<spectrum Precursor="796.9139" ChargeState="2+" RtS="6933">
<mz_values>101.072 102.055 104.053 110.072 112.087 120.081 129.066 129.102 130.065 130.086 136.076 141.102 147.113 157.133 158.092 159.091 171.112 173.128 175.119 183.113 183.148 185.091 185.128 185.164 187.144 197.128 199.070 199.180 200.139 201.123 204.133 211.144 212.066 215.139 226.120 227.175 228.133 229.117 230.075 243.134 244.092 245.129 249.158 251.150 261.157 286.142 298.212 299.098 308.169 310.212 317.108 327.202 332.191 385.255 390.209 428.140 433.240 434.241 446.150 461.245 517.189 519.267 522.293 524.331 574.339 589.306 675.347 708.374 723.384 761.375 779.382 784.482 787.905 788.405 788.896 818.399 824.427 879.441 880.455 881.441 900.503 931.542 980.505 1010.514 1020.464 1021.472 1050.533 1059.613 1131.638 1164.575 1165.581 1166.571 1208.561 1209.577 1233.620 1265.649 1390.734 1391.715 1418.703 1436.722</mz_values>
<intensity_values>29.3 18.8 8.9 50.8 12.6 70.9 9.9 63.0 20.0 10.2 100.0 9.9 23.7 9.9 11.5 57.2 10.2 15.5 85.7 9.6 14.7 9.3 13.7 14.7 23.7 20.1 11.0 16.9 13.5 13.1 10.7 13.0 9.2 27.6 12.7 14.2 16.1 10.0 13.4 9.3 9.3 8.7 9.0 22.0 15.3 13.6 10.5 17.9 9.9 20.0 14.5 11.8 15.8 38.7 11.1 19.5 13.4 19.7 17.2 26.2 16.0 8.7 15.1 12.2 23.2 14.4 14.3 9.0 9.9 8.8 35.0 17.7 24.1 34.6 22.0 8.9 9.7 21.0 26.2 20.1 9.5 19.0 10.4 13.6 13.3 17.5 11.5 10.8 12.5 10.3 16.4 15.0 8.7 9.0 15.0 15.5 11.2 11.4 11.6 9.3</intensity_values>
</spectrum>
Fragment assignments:
- imm. Q, 101.072
- imm. E, 102.055
- imm. R-NH3, 112.087
- imm. F, 120.081
- y1-NH3, 158.092
- y1, 175.119
- b2-H2O, 212.066
- b2, 230.075
- b3-H2O, 299.098
- b3, 317.108
- y3, 385.255
- b4-H2O, 428.140
- b4, 446.150
- b5, 517.189
- y4-NH3, 524.331
- y9^2, 574.339
- y6-NH3, 784.482
- parent-H2O^2, 787.905
- parent-NH3^2, 788.405
- y7-NH3, 931.542
- y8-NH3, 1059.613
- b10, 1208.561
- b12, 1418.703
Best match: (+27.99)-SNSEAQFFLRPLR 85% or another sequence or form 15%
Mods: formylation on the N-terminus
Calculated monoisotopic mass: 1591.8107 Da
Error: +1.6 ppm
Share of listed intensity explained: 29%
Bonds covered: 6 of 12
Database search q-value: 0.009
From protein: Contactin-associated protein 1 (Cntnap1, O54991)
Protein positions: 766-778
Organism: Mus musculus
Order not fixed by the main ion series: S1-N2, Q6-R10, P11-L12

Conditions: Sample species: Mus musculus. Sample details: genotype: wild type; material: forebrain; extract: integral membrane fraction (carbonate-extracted); time: adult. The protease used was trypsin.